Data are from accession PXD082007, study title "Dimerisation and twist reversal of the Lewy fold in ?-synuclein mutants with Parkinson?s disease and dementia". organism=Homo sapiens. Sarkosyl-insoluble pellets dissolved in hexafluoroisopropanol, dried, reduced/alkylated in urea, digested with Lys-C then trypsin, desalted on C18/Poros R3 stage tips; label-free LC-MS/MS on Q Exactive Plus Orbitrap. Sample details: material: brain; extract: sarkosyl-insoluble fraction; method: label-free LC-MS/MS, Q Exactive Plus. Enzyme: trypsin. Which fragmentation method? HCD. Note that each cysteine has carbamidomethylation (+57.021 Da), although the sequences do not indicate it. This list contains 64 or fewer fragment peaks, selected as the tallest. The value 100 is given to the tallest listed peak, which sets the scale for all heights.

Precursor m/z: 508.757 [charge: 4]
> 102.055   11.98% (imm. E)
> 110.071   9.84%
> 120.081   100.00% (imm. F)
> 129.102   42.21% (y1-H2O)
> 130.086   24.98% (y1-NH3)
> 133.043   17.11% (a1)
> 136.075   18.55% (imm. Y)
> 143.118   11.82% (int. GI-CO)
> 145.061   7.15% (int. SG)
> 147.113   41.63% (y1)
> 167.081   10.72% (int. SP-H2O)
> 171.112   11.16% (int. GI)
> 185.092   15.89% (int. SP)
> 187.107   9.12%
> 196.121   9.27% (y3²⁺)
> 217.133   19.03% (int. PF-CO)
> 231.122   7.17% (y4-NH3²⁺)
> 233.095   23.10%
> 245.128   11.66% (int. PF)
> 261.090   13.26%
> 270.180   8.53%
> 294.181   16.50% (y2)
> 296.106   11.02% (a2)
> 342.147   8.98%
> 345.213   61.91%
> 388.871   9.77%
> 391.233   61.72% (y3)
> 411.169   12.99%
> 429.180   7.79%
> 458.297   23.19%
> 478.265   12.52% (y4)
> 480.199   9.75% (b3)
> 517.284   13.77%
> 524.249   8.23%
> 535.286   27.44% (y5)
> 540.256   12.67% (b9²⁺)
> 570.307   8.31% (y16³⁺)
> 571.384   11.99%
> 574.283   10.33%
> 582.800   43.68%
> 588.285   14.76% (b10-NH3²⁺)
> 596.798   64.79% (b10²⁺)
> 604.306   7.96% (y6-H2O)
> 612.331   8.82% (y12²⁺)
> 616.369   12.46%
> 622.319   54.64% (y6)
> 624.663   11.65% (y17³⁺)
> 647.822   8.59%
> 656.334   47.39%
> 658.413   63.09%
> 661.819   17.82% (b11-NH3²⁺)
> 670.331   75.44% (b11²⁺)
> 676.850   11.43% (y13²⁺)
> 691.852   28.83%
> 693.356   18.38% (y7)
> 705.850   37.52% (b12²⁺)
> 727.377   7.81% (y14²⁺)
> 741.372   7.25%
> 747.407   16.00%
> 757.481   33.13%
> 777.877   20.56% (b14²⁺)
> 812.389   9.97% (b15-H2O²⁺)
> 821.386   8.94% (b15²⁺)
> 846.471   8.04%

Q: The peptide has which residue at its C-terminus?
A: Lysine (K)

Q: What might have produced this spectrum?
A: CYRVTEGRGIFASGSPFK [99%]

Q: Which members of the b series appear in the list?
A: b3, b9, b10, b11, b12, b14 and b15.

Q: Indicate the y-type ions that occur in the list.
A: y1, y2, y3, y4, y5, y6, y7, y12, y13, y14, y16 and y17.

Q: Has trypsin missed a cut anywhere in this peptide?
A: 2, located after R3 and R8.

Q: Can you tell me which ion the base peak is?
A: You are looking at imm. F at m/z 120.081, which corresponds to the immonium ion of phenylalanine.